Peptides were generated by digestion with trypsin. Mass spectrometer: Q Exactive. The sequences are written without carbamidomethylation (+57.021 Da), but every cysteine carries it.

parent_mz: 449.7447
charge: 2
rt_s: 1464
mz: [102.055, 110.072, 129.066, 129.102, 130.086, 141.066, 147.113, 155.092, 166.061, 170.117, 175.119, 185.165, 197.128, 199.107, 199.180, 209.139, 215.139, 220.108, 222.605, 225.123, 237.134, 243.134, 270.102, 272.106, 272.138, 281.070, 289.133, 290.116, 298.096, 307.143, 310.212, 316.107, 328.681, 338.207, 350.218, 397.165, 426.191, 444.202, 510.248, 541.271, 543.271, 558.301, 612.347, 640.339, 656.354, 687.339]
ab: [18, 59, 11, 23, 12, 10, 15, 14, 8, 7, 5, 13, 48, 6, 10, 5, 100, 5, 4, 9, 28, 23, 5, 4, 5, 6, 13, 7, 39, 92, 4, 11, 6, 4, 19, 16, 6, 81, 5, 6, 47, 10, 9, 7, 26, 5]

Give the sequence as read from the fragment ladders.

In neutral form, the 2+ precursor at m/z 449.7447 has a mass of 897.475 Da.

Beginning at water plus a proton (19.018), read the y ions from the C-terminus:
y1 147.113: +128.095 = K
y2 307.143: +160.030 = C(+57.02)
y3 444.202: +137.059 = H
y4 543.271: +99.069 = V
y5 656.354: +113.083 = L/I
Gap between the last y ion and the whole peptide (MH+): 242.13 = a gap (could be E + L/I, or K + N, in either order)

So far the sequence reads (242.13 Da)LVHCK, with masses in place of the unread parts. L stands for leucine or isoleucine, which have the same mass.

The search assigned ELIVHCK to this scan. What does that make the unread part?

EL accounts for the 242.13 gap (calc. 242.127).
The whole peptide comes to 897.474 Da, against 897.475 measured.

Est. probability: 98%
Peak labels: {"102.055": "a1", "110.072": "imm. H", "129.102": "y1-H2O", "130.086": "y1-NH3", "147.113": "y1", "209.139": "internal-VH-CO", "215.139": "a2", "225.123": "b2-H2O", "237.134": "internal-VH", "243.134": "b2", "270.102": "internal-HC-CO", "272.138": "y4(2+)", "289.133": "y2-H2O", "290.116": "y2-NH3", "298.096": "internal-HC", "307.143": "y2", "328.681": "y5(2+)", "338.207": "b3-H2O", "350.218": "internal-IVH", "397.165": "internal-VHC", "426.191": "y3-H2O", "444.202": "y3", "510.248": "internal-IVHC", "543.271": "y4", "656.354": "y5"}